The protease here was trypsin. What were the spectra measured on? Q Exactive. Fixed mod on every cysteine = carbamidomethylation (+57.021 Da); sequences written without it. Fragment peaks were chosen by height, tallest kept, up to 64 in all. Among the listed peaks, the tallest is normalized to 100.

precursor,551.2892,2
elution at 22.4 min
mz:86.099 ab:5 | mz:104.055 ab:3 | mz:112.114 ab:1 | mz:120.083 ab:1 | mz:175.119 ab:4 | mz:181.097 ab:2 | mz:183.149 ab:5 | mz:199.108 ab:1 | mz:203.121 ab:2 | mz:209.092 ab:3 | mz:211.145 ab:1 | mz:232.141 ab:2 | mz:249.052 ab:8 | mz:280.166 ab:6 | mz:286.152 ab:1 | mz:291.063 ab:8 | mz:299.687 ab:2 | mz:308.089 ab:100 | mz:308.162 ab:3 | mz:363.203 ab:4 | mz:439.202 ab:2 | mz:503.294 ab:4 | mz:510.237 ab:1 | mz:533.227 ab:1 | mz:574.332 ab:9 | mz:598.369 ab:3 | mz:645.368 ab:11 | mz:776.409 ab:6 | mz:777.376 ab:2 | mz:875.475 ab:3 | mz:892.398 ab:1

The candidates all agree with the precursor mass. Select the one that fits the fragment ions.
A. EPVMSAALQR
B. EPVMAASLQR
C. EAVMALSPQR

B, that is, EPVMAASLQR.

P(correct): 0.99
Labelled peaks: {"645.368": "y6", "574.332": "y5", "776.409": "y7", "175.119": "y1", "503.294": "y4", "308.162": "b3-H2O", "209.092": "b2-H2O", "875.475": "y8", "104.055": "imm M", "439.202": "b4-H2O", "199.108": "a2", "286.152": "y2-NH3", "510.237": "b5-H2O"}